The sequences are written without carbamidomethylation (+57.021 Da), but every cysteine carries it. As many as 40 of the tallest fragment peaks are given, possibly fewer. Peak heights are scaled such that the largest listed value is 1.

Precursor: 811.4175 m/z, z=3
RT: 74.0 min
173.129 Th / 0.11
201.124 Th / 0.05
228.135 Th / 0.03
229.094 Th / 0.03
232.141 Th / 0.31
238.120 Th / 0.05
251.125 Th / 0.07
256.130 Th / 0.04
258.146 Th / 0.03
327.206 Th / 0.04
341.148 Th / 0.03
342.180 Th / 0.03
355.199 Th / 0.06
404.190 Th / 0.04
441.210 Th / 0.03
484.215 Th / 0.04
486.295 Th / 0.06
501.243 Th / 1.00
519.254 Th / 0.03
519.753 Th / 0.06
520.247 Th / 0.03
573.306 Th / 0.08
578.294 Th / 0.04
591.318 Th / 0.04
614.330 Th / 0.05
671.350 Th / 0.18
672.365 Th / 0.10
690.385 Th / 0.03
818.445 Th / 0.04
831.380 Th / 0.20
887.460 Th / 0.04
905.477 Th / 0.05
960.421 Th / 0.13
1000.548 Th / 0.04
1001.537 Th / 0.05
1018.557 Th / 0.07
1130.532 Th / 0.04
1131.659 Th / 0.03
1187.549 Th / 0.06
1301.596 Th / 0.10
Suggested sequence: TVGYGLVTNIINGGLECGIPGDGR 90%
Calculated mass: 2431.2166 Da
Error: +5.8 ppm
Matched intensity: 82%
Backbone bonds with an ion: 16 of 23
Residues the ladder does not order: T1-V2, Y4-L6, T8-N9, G14-L15, G21-D22, G23-R24
Peak labels: 232.141 y2; 404.190 y4; 501.243 y5; 251.125 y5++; 614.330 y6; 671.350 y7; 831.380 y8; 960.421 y9; 1130.532 y11; 1187.549 y12; 1301.596 y13; 201.124 b2; 258.146 b3; 591.318 b6; 690.385 b7; 905.477 b9; 1018.557 b10; 484.215 y5-NH3; 573.306 b6-H2O; 887.460 b9-H2O; 1000.548 b10-H2O; 1001.537 b10-NH3; 173.129 a2; 228.135 int NI; 229.094 int NGG; 342.180 int INGG

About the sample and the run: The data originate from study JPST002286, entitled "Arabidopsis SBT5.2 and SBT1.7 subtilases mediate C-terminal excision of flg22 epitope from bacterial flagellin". The study sought Arabidopsis apoplastic proteases that cleave bacterial flagellin at the C-terminus of the flg22 epitope. Proteins secreted into submerged culture medium were separated by native two-dimensional electrophoresis, active gel pieces were found with a fluorescence-quenching substrate and identified by in-gel digestion proteomics. Flagellin digests made with medium from wild-type and subtilase mutant plants were compared, and the leaf apoplast proteome was compared with the submerged culture medium proteome. The sample: organism: Arabidopsis thaliana; strain: Columbia; material: submerged culture medium; genotype: wild type; medium: B5 liquid medium with 1% sucrose; extract: Lys-C/trypsin digest. Digestion of the proteins employed trypsin. Instrument and fragmentation method: Q Exactive, HCD.